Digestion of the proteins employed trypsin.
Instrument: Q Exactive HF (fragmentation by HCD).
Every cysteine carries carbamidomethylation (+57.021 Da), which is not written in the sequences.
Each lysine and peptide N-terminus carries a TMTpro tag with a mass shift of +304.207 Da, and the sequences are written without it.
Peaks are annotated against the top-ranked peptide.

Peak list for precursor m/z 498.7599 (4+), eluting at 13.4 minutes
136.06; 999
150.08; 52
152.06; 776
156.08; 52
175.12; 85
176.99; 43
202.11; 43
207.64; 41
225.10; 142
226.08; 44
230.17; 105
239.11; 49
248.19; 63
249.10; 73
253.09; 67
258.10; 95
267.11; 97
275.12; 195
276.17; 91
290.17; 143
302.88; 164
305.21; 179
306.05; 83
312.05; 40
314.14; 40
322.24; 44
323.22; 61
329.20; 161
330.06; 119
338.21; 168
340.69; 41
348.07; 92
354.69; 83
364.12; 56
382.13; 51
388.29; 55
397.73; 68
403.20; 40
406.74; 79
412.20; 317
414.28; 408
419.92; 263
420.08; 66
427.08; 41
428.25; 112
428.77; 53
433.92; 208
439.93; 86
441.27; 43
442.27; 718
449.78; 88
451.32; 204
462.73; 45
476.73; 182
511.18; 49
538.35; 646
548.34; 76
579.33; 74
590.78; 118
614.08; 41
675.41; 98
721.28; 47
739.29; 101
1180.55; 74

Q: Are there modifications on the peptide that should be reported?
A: No.

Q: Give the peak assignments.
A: y1+ +K (451.32); y2+ +S (538.35); y3+ +H (675.41); y3++ (338.21); y4++ +H (406.74); b1+ +H (442.27); b2+ +H (579.33); b2++ (290.17); b3++ +E (354.69); b4++ +D (412.20); b5++ +E (476.73); b7+ +ID (1180.55); b7++ (590.78); y3-H2O++ (329.20); y4-H2O++ (397.73); b4-H2O++ (403.20); a1+ (414.28); int. HED-H2O (364.12); int. HED (382.13); int. HEDE (511.18); intact tag (305.21)

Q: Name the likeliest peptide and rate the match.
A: HHEDEIDHHSK, 99%

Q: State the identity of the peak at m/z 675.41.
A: m/z: 675.41 | Ion: y3+ | Description: the last 3 residues (HSK), charge 1+

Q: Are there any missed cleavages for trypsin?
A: None were missed.